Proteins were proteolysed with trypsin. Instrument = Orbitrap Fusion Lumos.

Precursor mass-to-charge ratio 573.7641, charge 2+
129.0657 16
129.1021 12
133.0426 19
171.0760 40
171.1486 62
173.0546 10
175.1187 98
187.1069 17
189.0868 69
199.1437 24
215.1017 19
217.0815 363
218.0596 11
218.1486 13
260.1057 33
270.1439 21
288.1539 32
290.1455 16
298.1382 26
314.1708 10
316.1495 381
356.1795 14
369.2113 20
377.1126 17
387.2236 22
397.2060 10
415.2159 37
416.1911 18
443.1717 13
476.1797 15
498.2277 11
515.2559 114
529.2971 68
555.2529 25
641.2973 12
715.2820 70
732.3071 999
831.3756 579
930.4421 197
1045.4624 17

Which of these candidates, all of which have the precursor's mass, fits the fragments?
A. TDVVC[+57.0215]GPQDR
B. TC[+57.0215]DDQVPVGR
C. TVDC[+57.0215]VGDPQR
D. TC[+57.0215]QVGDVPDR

A, that is, TDVVC[+57.0215]GPQDR. b and y ions that find a matching peak: 11 for A, 3 for B, 7 for C and 3 for D.

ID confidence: 0.99
Matched peaks:
175.1187  y1+
290.1455  y2+
515.2559  y4+
732.3071  y6+
831.3756  y7+
416.1911  y7++
930.4421  y8+
1045.4624  y9+
217.0815  b2+
316.1495  b3+
415.2159  b4+
498.2277  y4-NH3+
555.2529  y5-NH3+
715.2820  y6-NH3+
298.1382  b3-H2O+
397.2060  b4-H2O+
189.0868  a2+
288.1539  a3+
387.2236  a4+
171.1486  int. VV-CO
187.1069  int. DV-CO
199.1437  int. VV
215.1017  int. DV
218.0596  int. C[+57.0215]G
260.1057  int. VC[+57.0215]
314.1708  int. DVV
443.1717  int. C[+57.0215]GPQ
133.0426  imm(C(cam))